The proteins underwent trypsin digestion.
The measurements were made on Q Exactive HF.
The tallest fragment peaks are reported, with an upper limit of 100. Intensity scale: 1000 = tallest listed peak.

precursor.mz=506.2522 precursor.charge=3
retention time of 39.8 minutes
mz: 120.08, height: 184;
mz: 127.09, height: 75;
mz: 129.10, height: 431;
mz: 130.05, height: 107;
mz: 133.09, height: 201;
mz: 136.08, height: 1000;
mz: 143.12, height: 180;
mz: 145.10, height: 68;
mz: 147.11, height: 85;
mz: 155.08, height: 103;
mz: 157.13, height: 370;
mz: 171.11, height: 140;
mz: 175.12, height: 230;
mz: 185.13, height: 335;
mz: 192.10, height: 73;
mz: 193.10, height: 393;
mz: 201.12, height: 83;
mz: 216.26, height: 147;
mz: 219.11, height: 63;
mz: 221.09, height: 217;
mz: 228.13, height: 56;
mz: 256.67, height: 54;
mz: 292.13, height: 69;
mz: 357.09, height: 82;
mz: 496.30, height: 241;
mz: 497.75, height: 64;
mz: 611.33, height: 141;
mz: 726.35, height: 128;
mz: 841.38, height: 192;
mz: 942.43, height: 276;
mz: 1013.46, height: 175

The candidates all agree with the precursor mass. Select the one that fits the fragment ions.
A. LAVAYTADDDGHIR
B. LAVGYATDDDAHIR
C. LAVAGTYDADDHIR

Candidate B. The b and y ions that match come to 2 for A, 8 for B and 4 for C.

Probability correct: 99%
Assigned peaks: 136.08 Y immonium, 193.10 internal-GY-CO, 157.13 a2, 185.13 b2, 942.43 y8, 496.30 y4, 175.12 y1, 221.09 internal-GY, 841.38 y7, 143.12 internal-AV-CO, 1013.46 y9, 611.33 y5, 171.11 internal-AV, 726.35 y6, 292.13 internal-GYA, 228.13 internal-AVG